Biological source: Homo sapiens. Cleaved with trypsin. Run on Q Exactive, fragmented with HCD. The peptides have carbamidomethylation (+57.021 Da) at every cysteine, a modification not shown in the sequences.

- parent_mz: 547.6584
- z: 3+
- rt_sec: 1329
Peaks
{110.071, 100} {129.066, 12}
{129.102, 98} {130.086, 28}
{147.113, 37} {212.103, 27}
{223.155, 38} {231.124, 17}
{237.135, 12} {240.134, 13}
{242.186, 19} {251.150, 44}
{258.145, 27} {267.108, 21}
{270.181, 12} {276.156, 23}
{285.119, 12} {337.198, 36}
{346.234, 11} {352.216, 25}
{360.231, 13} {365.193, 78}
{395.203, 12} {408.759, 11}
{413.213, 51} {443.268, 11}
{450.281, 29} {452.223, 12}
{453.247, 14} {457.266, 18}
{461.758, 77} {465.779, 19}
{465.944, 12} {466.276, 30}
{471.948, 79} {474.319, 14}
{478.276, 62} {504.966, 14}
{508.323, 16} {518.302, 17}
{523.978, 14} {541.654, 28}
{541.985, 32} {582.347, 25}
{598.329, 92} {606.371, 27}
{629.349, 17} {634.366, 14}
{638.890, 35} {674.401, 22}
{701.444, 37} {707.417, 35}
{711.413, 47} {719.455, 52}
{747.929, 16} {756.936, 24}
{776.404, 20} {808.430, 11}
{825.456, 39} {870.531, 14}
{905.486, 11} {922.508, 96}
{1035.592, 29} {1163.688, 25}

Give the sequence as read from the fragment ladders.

With a charge of 3+, the precursor at m/z 547.6584 amounts to 1639.953 Da as a neutral molecule.

y ions: C-terminus first, starting mass water plus a proton (19.018):
y1 147.113: +128.095 = K
y2 276.156: +129.043 = E
y3 413.213: +137.057 = H
y5 598.329: +185.116 = possibly G + K (order not shown)
y6 711.413: +113.084 = L/I
y7 825.456: +114.043 = N
y8 922.508: +97.052 = P
y9 1035.592: +113.084 = L/I
y10 1163.688: +128.096 = K
Last y ion to whole peptide (MH+): 477.27 = unidentified residues

Stepping through the b ions from the N-terminus, beginning from a proton (1.007):
b? 129.066: +128.059 = possibly Q, or A + G (order not shown)
b? 365.193: +236.127 = possibly H + V (order not shown)
b? 478.276: +113.083 = L/I
b? 606.371: +128.095 = K
b? 719.455: +113.084 = L/I

The steps fix <128.059><236.127>LKLPNL<185.116>HEK, where a mass stands for residues that they leave open. Any L could be I.

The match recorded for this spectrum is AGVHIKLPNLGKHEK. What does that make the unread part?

Gap 128.059 -> AG (128.059)
Gap 236.127 -> VH (236.127)
Gap 185.116 -> GK (185.116)
Total: 1639.952 Da calculated, 1639.953 Da from the precursor.

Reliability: very high
Assigned peaks: 110.071 imm H, 129.066 b2+, 129.102 y1-H2O+, 130.086 y1-NH3+, 147.113 y1+, 212.103 internal-PN, 223.155 internal-HI-CO, 237.135 internal-VH, 242.186 internal-IK, 251.150 internal-HI, 258.145 y2-H2O+, 267.108 internal-HE, 276.156 y2+, 337.198 a4+, 360.231 b7++, 365.193 b4+, 395.203 y3-H2O+, 408.759 b8++, 413.213 y3+, 450.281 a5+, 452.223 internal-GKHE, 453.247 y8-NH3++, 457.266 b9-NH3++, 461.758 y8++, 465.779 b9++, 471.948 y12+++, 478.276 b5+, 518.302 y9++, 523.978 y14+++, 541.654 precursor-H2O+++, 541.985 precursor-NH3+++, 582.347 y10++, 598.329 y5+, 606.371 b6+, 638.890 y11++, 674.401 b13-H2O++, 701.444 b7-H2O+, 707.417 y12++, 711.413 y6+, 719.455 b7+, 747.929 b14++, 808.430 y7-NH3+, 825.456 y7+, 905.486 y8-NH3+, 922.508 y8+, 1035.592 y9+, 1163.688 y10+